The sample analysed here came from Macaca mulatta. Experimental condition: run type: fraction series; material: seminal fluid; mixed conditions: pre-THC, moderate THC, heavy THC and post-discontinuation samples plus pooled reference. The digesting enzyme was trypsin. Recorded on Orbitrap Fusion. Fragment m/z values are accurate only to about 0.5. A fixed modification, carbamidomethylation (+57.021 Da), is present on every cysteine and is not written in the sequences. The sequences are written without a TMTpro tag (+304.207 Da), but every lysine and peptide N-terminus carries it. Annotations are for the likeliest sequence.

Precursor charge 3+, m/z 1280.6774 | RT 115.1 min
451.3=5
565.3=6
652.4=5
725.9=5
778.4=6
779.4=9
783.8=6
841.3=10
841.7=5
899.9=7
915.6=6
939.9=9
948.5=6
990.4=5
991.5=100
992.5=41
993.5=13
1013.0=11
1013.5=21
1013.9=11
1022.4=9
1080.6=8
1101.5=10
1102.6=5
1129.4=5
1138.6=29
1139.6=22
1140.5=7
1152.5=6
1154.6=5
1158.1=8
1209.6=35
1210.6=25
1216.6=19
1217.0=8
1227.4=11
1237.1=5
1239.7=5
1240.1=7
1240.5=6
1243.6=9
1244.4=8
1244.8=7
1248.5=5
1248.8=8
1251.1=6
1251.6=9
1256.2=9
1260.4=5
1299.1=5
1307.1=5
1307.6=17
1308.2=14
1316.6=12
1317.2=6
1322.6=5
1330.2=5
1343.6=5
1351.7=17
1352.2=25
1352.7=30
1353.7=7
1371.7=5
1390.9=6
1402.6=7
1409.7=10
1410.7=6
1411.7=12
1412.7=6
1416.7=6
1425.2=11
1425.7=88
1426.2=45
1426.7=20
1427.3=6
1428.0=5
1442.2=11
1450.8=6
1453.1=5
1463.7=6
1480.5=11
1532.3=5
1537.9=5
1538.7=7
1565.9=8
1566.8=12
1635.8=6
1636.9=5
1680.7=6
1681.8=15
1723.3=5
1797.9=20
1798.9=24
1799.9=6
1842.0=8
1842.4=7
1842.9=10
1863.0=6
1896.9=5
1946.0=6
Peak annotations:
991.5: y6
1425.7: b21++
992.5: y6 M+1
1209.6: y8
1138.6: y7
1210.6: y8 M+1
1798.9: y13 M+1
1139.6: y7 M+1
1797.9: y13
1216.6: b17++
1351.7: b8 or b20++
1316.6: b19++
1013.0: b14-H2O++
1409.7: y10
1101.5: b6
1022.4: b14++
1565.9: b10
1080.6: y16++
1410.7: y10 M+1
565.3: y2
778.4: b4
948.5: b13++
915.6: b5
1680.7: b11
1450.8: b9
652.4: y3
451.3: y1
1322.6: y9
725.9: b9++
1537.9: y11
1307.1: b19-H2O++
1102.6: b6 M+1
Proposed peptides:
1. FNVLHWHIVDDQSFPYQSIAFPELSNK, probability 0.99
PTMs: only the fixed ones | Intensity explained: 48% | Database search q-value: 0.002 | Neutral mass: 3839.010 Da | Residues whose order the peaks leave open: F1-L4, H7-V9, Q12-S13, P15-Y16, P22-L24